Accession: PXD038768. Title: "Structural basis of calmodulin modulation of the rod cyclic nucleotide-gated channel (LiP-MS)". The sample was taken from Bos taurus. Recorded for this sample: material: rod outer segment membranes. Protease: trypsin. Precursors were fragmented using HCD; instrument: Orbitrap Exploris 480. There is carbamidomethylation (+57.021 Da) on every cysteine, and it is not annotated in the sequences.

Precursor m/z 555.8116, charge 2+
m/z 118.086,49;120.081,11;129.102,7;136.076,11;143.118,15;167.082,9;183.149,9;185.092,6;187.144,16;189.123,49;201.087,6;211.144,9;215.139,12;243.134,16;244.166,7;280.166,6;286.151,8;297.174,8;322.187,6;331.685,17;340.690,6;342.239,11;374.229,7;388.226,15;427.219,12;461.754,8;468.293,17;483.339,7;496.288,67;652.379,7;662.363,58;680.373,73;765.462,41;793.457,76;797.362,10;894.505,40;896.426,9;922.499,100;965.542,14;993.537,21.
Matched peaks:
- y1, 118.086
- y2, 189.123
- b2, 286.151
- b4, 496.288
- b5²⁺, 297.174
- b6, 680.373
- b6²⁺, 340.690
- b7, 793.457
- b8, 922.499
- b8²⁺, 461.754
- b9, 993.537
- b6-H2O, 662.363
- b6-H2O²⁺, 331.685
- b7-H2O²⁺, 388.226
- a4, 468.293
- a6, 652.379
- a7, 765.462
- a8, 894.505
- a9, 965.542
- int(PS-H2O), 167.082
- int(PL-CO), 183.149
- int(PS), 185.092
- int(EA), 201.087
- int(PL), 211.144
- int(LE-CO), 215.139
- int(LE), 243.134
- int(PSLE), 427.219
Top candidate: REPLPSLEAV (high)
Modified residues: none | Chemical formula: C49H83N13O16 | Mass error: +0.5 ppm | Share of listed intensity explained: 86% | Bonds covered: 7 of 9 | From protein: Syntaxin-binding protein 1 (STXBP1, P61763) | Neutral mass: 1109.609 Da